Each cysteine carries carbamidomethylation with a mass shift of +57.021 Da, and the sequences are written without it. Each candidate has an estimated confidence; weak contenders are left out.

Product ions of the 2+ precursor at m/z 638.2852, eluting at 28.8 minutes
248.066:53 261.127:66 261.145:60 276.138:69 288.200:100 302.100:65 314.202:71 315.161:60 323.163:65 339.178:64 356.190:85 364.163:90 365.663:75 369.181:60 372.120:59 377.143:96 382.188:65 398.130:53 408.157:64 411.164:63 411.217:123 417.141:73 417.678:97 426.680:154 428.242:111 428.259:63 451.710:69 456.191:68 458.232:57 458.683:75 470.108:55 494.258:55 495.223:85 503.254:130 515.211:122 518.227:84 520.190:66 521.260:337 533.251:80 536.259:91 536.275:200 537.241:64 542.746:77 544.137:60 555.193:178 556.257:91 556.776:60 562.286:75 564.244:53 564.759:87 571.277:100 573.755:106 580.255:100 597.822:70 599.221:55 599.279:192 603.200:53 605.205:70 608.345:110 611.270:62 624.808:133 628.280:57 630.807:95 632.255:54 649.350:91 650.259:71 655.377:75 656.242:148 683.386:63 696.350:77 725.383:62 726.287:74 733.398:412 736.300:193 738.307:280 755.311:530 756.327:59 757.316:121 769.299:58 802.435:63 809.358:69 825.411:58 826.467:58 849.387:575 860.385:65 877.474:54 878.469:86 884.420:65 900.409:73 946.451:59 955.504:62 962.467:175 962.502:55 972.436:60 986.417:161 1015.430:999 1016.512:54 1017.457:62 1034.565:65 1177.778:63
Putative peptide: DCAAHTVPYIE (0.98)
Formula: C55H82N14O19S; Calculated mass: 1274.5601 Da; Mass error: -3.4 ppm; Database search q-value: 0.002; Protein's organism: Caulobacter vibrioides; Measured neutral mass: 1274.556 Da
Peaks accounted for:
- b9, 1015.43
- b7, 755.31
- y4, 521.26
- b5, 555.19
- b8(2+), 426.68
- b6, 656.24
- y4-H2O, 503.25
- b8-H2O(2+), 417.68
- b10(2+), 564.76
- y2, 261.15
- a2, 248.07

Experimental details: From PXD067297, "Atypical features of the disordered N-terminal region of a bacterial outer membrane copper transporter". Taxonomy: Caulobacter vibrioides NA1000. Caulobacter vibrioides strains with mutated or truncated PcoB (outer membrane copper transporter) and PcoA were compared by proteomics of periplasmic/outer membrane fractions. The study asks how the PcoB N-terminal domain affects PcoA and PcoB abundance and stability. Experimental condition: strain: NA1000; medium: PYE. The peptides come from proteins digested with trypsin. Run on timsTOF Pro.